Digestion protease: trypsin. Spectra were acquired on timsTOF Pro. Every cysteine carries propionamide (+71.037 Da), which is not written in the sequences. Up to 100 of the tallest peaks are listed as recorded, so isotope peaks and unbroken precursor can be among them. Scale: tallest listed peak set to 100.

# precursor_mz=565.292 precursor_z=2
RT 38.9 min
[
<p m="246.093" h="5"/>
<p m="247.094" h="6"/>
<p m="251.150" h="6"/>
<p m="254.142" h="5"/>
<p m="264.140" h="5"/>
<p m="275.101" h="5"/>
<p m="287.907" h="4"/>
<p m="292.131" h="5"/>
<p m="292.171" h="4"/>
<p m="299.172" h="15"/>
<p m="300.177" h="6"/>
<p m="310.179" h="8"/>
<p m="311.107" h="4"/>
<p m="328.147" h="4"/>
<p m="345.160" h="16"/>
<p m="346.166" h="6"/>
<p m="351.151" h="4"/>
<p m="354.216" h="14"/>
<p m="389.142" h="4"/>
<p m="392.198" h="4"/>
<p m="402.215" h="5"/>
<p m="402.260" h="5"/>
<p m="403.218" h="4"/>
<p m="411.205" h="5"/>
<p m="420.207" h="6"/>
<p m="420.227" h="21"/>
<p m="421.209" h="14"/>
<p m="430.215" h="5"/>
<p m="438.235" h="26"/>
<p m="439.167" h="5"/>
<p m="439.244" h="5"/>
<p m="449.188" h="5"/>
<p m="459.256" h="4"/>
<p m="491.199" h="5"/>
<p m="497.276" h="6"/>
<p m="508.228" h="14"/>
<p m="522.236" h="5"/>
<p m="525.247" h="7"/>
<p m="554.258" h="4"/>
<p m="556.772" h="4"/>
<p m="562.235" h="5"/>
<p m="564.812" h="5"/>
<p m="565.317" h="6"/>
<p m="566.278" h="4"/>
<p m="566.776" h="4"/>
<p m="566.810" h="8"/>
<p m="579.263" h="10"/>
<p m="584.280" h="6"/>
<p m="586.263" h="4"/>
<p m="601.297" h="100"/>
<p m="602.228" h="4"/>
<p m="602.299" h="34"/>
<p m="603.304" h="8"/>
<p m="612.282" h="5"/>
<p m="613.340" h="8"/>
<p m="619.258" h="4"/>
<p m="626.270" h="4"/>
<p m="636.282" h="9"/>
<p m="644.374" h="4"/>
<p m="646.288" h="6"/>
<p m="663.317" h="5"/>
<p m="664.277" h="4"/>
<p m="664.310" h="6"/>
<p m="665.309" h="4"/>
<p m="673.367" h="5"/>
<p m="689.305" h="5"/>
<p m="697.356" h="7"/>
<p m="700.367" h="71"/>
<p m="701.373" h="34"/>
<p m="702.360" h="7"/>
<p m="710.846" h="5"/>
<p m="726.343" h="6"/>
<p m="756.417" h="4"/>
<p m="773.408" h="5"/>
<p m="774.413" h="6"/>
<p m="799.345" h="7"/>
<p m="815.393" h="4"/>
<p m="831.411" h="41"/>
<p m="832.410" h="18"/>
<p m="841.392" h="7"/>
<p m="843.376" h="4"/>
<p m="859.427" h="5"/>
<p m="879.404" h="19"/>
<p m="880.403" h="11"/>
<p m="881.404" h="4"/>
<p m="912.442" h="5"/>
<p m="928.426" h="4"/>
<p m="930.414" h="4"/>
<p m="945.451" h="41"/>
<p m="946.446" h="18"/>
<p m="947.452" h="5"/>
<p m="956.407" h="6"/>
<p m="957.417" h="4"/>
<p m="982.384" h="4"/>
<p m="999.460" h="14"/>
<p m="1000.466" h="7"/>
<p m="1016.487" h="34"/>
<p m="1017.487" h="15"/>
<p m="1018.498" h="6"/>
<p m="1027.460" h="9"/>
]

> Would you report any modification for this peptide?
Nope.

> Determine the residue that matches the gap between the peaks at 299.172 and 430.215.
The gap amounts to 131.043; the matching residue is methionine (M) at residue mass 131.040.

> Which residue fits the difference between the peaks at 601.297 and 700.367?
The residue mass of valine (V) is 99.068, which matches the gap of 99.070.

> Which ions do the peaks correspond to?
310.179 [y2]; 438.235 [y3]; 601.297 [y4]; 700.367 [y5]; 831.411 [y6]; 945.451 [y7]; 1016.487 [y8]; 299.172 [b3]; 430.215 [b4]; 420.227 [y3-H2O]; 421.209 [y3-NH3]; 928.426 [y7-NH3]; 999.460 [y8-NH3]; 402.215 [a4]; 556.772 [prec-NH3++]; 292.131 [internal YQ]; 345.160 [internal NMV]; 522.236 [internal MVYQ]; 554.258 [internal VYQY]; 300.177 [b3 isotope]; 346.166 [internal NMV isotope]; 602.299 [y4 isotope]; 603.304 [y4 2nd isotope]; 701.373 [y5 isotope]; 832.410 [y6 isotope]; 1000.466 [y8-NH3 isotope]; 1017.487 [y8 isotope]; 1018.498 [y8 2nd isotope]

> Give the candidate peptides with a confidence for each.
1. LANMVYQYK: secure, 99%

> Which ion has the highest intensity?
Peak m/z 601.297 -> y4: the last 4 residues (YQYK), charge 1+.